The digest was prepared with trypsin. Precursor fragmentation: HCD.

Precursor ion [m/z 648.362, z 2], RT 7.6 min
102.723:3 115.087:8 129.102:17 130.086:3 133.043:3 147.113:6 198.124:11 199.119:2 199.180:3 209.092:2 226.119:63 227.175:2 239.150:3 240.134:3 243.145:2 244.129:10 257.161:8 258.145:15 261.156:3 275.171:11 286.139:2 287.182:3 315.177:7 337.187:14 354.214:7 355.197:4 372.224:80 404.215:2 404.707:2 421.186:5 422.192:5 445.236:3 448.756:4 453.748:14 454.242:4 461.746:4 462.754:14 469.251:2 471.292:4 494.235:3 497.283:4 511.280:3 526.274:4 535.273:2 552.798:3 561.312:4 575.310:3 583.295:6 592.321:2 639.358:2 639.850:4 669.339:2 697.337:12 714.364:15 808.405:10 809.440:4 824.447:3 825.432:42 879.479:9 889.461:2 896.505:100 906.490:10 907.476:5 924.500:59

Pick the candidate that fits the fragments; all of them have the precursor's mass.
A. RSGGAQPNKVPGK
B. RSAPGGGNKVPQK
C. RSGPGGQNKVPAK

Answer: B
b and y ions that find a matching peak: 2 for A, 14 for B and 2 for C.

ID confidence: 99%
Marked peaks: 147.11: y1, 275.17: y2, 372.22: y3, 471.29: y4, 315.18: b3, 469.25: b5, 526.27: b6, 583.30: b7, 697.34: b8, 825.43: b9, 924.50: b10, 462.75: b10(2+), 511.28: b11(2+), 575.31: b12(2+), 129.10: y1-18, 130.09: y1-17, 257.16: y2-18, 258.15: y2-17, 354.21: y3-18, 355.20: y3-17, 561.31: y12-18(2+), 808.41: b9-17, 404.22: b9-18(2+), 404.71: b9-17(2+), 906.49: b10-18, 907.48: b10-17, 453.75: b10-18(2+), 454.24: b10-17(2+), 287.18: a3, 669.34: a8, 896.51: a10, 639.36: prec-18(2+), 639.85: prec-17(2+), 198.12: PQ-28 internal, 226.12: PQ internal, 243.15: NK internal